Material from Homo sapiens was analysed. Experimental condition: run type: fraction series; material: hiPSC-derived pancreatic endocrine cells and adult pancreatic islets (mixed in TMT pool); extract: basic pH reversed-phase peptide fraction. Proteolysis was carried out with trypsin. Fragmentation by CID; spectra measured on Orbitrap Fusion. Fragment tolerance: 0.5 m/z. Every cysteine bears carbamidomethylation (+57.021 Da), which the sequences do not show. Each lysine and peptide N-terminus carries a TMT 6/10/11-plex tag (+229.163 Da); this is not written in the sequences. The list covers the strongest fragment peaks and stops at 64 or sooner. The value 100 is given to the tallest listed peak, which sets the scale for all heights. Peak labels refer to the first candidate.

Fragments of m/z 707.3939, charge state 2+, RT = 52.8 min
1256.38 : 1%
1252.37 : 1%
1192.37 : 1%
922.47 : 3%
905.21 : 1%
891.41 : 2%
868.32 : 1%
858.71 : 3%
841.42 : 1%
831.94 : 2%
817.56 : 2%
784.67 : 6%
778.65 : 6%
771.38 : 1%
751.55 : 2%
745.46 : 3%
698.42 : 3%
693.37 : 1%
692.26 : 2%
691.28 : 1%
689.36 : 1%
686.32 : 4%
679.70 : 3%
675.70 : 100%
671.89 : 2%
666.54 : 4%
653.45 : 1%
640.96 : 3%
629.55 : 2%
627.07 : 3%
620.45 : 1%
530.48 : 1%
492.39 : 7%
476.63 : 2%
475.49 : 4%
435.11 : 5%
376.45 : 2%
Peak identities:
- y1, 376.45
- b2, 492.39
- prec-H2O++, 698.42
- b5, 778.65
- y6, 922.47
First choice: FDQTGLM(ox)K (good, 90%)
Modifications: oxidation on M7 | Calculated monoisotopic mass: 1412.7739 Da | Error: -0.5 ppm | Matched intensity: 11% | Bond coverage: 3 of 7 | From protein: Alpha-mannosidase 2 (MAN2A1, Q16706) | Order taken from the database: F1-D2, Q3-G5, L6-M7